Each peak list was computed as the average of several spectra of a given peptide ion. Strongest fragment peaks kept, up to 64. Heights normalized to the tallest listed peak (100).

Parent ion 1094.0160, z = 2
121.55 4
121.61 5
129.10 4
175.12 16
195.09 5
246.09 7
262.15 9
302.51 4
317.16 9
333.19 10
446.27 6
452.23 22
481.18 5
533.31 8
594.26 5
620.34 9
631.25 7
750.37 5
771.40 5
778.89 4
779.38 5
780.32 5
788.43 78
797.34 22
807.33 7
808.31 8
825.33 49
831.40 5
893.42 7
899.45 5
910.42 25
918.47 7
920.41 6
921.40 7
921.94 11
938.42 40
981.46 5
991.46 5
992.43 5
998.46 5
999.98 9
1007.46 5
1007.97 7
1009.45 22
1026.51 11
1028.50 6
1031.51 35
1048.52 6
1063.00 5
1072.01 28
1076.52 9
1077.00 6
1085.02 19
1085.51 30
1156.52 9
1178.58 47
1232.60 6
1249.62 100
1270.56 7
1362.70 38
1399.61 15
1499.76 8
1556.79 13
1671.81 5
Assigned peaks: {"175.12": "y1 +R", "262.15": "y2 +S", "333.19": "y3 +A", "446.27": "y4 +L", "533.31": "y5 +S", "620.34": "y6 +S", "788.43": "y8 +PA", "1031.51": "y10 +NE", "1178.58": "y11 +F", "1249.62": "y12 +A", "1362.70": "y13 +I", "1499.76": "y14 +H", "1556.79": "y15 +G", "778.89": "y15²⁺", "1671.81": "y16 +D", "921.94": "y18²⁺ +GN", "999.98": "y20²⁺ +GV", "1028.50": "y21²⁺ +G", "246.09": "b3 +MGG", "631.25": "b7", "825.33": "b9 +GH", "938.42": "b10 +I", "1009.45": "b11 +A", "1156.52": "b12 +F", "1270.56": "b13 +N", "1399.61": "b14 +E", "771.40": "y8-NH3", "899.45": "y9-H2O", "1232.60": "y12-NH3", "808.31": "b9-NH3", "920.41": "b10-H2O", "921.40": "b10-NH3", "992.43": "b11-NH3", "797.34": "a9", "910.42": "a10", "981.46": "a11", "1085.02": "prec-H2O²⁺", "1085.51": "prec-NH3²⁺", "195.09": "internal GH"}
Candidates, best first:
- MGGVGNDGHIAFNEPASSLASR 0.99
PTMs: none
Molecular formula: C91H143N29O32S
Calculated monoisotopic mass: 2186.0175 Da
Share of listed intensity explained: 79%
Backbone bonds with an ion: 19 of 21
Protein match: Glucosamine-6-phosphate deaminase (nagB, P0A759)
Protein positions: 135-156
Species: Escherichia coli

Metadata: Source organism: Escherichia coli. Fragmentation = HCD.